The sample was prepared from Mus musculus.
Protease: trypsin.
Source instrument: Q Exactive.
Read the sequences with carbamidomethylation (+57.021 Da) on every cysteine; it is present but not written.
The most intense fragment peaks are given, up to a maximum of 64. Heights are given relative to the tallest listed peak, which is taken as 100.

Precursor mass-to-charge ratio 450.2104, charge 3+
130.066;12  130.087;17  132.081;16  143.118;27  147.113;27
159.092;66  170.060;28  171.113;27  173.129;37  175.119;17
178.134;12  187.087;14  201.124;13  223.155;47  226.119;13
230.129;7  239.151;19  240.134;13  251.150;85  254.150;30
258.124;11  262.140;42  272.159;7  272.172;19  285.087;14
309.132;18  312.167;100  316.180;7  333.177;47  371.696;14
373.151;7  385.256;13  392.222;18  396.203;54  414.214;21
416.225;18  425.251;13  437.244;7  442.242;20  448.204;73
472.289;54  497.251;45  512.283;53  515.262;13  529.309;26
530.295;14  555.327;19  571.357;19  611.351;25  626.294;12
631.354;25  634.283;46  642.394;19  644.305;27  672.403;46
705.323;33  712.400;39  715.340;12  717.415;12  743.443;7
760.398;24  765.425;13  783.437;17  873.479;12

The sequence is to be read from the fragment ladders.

The neutral mass calculated from the precursor m/z 450.2104 and charge 3+ is 1347.609 Da.

The y series is read from the C-terminus and starts from water plus a proton (19.018):
y1 147.113: +128.095 = K
y2 262.140: +115.027 = D
y3 333.177: +71.037 = A
y4 448.204: +115.027 = D
y5 634.283: +186.079 = W
y6 705.323: +71.040 = A
Gap between the last y ion and the whole peptide (MH+): 643.29 = a gap, not read here

b ladder, starting at 1.007 for a proton, read from the N-terminus:
b2 251.150: +250.143 = a gap that may be H + L/I (this step gives no order)
b3 414.214: +163.064 = Y
b4 515.262: +101.048 = T
b5 644.305: +129.043 = E
b6 715.340: +71.035 = A

The steps fix <250.143>YTEAWDADK, where a mass stands for residues that they leave open.

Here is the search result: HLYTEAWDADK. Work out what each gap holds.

250.143: HL, 250.143 by calculation
Whole peptide: calculated 1347.610 Da, measured 1347.609.

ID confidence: 99%
Fragment annotation: 130.087 -> y1-17; 147.113 -> y1; 159.092 -> W immonium; 223.155 -> a2; 230.129 -> internal-AW-28; 251.150 -> b2; 258.124 -> internal-AW; 262.140 -> y2; 309.132 -> y5-17^2; 333.177 -> y3; 373.151 -> internal-AWD; 396.203 -> b3-18; 414.214 -> b3; 448.204 -> y4; 497.251 -> b4-18; 515.262 -> b4; 626.294 -> b5-18; 634.283 -> y5; 644.305 -> b5; 705.323 -> y6; 715.340 -> b6